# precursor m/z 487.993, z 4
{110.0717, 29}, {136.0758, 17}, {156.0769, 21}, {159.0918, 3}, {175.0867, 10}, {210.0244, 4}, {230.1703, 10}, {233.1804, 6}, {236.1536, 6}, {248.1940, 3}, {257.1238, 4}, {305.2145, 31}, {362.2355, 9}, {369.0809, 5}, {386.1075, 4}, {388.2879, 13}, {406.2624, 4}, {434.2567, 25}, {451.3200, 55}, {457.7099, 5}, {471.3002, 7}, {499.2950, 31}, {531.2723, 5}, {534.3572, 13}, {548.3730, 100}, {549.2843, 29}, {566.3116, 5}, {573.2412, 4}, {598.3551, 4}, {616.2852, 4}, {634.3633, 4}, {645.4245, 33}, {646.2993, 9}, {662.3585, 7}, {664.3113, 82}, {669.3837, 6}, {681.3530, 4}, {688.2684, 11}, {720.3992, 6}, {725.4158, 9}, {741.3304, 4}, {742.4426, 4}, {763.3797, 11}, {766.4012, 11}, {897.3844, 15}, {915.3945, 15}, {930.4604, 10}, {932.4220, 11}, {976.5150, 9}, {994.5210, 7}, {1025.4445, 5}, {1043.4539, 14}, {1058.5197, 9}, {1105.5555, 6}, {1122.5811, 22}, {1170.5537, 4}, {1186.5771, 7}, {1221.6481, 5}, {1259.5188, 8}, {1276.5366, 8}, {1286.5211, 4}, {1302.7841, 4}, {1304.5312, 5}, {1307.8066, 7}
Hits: not identified

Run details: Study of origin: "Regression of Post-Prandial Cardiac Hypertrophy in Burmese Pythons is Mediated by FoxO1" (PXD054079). The sample was taken from Python bivittatus. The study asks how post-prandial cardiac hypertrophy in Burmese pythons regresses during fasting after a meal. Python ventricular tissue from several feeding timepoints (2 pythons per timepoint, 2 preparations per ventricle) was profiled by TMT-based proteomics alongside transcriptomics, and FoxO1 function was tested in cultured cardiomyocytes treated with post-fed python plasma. Protease: trypsin. Measurements were performed with Q Exactive HF-X as the instrument. Fragment m/z values are singly charged equivalents where a charge could be assigned, and as recorded otherwise.